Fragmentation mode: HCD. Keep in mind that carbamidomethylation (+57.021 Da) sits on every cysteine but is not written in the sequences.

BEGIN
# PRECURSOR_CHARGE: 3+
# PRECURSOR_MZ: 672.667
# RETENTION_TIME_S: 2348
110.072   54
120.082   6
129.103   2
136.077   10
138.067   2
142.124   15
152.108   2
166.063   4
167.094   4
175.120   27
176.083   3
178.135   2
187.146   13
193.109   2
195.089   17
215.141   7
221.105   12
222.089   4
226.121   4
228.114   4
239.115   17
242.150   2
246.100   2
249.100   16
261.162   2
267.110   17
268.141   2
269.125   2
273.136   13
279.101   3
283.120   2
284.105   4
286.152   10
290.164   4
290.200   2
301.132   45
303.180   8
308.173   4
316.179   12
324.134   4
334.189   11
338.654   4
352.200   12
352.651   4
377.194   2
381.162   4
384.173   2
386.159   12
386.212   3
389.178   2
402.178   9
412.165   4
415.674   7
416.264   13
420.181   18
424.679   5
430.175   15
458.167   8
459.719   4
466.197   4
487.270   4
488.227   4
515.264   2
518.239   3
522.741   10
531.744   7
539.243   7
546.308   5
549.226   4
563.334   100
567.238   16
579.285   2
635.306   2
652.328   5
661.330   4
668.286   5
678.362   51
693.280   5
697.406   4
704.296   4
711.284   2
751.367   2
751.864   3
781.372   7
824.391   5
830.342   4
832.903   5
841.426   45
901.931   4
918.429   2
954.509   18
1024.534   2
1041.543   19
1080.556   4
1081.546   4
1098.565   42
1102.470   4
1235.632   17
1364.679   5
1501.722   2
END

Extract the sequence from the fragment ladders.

The precursor, m/z 672.667 with charge state 3+, has neutral mass 2014.979 Da.

y series | from C-terminus | start H2O + H+ (19.018):
y1 175.120: +156.102 = R
y2 303.180: +128.060 = Q
y3 416.264: +113.084 = L/I
y4 563.334: +147.070 = F
y5 678.362: +115.028 = D
y6 841.426: +163.064 = Y
y7 954.509: +113.083 = L/I
y8 1041.543: +87.034 = S
y9 1098.565: +57.022 = G
y10 1235.632: +137.067 = H
y11 1364.679: +129.047 = E
y12 1501.722: +137.043 = H
Gap between the last y ion and the whole peptide (MH+): 514.26 = a gap that this step does not resolve

b series, N-terminal end first, starting from the mass of a proton (1.007):
b2 215.141: +214.134 = possibly L/I + T (order not shown)
b3 352.200: +137.059 = H
b4 515.264: +163.064 = Y
b5 652.328: +137.064 = H
b6 781.372: +129.044 = E
b7 918.429: +137.057 = H

Combined: <gap 214.134>HYHEHGSLYDFLQR. These steps give only the mass of each gap. Mass does not tell L from I, so L stands for either.

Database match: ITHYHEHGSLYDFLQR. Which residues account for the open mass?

The gap of 214.134 is IT, calculated 214.132.
Calculated mass 2014.965 Da; observed 2014.979 Da.

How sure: high, 99%
Peak annotations:
y4	563.334
imm(H)	110.072
y5	678.362
int(HY)	301.132
y6	841.426
y9	1098.565
y1	175.120
y8	1041.543
y7	954.509
y10	1235.632
int(HE)	267.110
int(TH)	239.115
int(HG)	195.089
int(HE-H2O)	249.100
int(HYHE)	567.238
int(YHE)	430.175
a2	187.146
int(HY-CO)	273.136
y3	416.264
b3	352.200
int(TH-H2O)	221.105
b3-H2O	334.189
y2-NH3	286.152
imm(Y)	136.077
b9-H2O 2+	522.741
int(THY)	402.178
y2	303.180
b2	215.141
b9 2+	531.744
int(THYH)	539.243
b6	781.372
imm(F)	120.082
y4-NH3	546.308
y11	1364.679
b5	652.328
y13 2+	832.903
y6-NH3	824.391
int(YHE-H2O)	412.165
y9-H2O	1080.556
int(HG-CO)	167.094
y9-NH3	1081.546
a4	487.270
b8 2+	488.227
b7 2+	459.719
y5-NH3	661.330
int(EHG)	324.134
y12 2+ iso1	751.864
int(YD)	279.101
b4	515.264
b10-H2O 2+	579.285
int(LQ)	242.150
int(FL)	261.162
b7	918.429
y12	1501.722
y12 2+	751.367